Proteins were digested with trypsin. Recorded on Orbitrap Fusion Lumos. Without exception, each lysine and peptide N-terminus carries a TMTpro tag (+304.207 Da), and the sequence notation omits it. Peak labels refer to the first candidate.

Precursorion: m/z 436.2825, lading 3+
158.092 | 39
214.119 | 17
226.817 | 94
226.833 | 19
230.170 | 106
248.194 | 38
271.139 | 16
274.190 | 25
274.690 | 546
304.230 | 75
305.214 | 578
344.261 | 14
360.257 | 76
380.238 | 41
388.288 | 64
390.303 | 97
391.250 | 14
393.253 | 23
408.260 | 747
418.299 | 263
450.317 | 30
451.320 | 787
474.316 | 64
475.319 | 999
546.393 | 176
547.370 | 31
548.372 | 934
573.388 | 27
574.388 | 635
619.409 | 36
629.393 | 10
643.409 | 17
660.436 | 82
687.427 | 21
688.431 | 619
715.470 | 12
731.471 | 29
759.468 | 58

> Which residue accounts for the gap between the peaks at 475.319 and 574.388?
Gap 99.069: valine (V), residue mass 99.068.

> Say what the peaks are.
451.320 = y1; 548.372 = y2; 274.690 = y2(2+); 619.409 = y3; 418.299 = b1; 475.319 = b2; 574.388 = b3; 688.431 = b4; 759.468 = b5; 390.303 = a1; 546.393 = a3; 660.436 = a4; 731.471 = a5; 214.119 = int. VN; 271.139 = int. GVN; 305.214 = intact tag

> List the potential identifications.
IGVNAPK
Chance of being right: 99%

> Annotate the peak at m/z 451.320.
The peak at m/z 451.320 belongs to y1, i.e. the last residue (K), charge 1+.